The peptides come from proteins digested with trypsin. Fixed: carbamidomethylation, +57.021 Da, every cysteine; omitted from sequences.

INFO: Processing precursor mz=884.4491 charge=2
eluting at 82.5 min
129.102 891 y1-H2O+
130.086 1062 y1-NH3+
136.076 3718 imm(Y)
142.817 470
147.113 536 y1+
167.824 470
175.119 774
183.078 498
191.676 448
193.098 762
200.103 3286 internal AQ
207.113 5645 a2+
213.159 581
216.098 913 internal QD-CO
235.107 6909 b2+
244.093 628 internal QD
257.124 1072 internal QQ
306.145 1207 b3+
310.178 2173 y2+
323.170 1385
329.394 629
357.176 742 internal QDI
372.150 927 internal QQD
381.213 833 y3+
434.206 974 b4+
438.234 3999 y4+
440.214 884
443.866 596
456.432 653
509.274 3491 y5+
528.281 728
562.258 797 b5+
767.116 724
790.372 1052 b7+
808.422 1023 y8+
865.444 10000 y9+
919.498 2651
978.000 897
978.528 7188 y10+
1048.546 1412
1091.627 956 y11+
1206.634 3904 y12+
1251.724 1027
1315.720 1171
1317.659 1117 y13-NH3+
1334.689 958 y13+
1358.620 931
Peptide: AYAQQDIIGGEIAGAYK
Match confidence: 99%
Modifications: none; Formula: C79H122N20O26; Calculated monoisotopic mass: 1766.8839 Da; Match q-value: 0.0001; Protein match: Glycerol-3-phosphate dehydrogenase [NAD(P)+] (gpsA, O25614); Position in protein: 161-177; Measured neutral mass: 1766.884 Da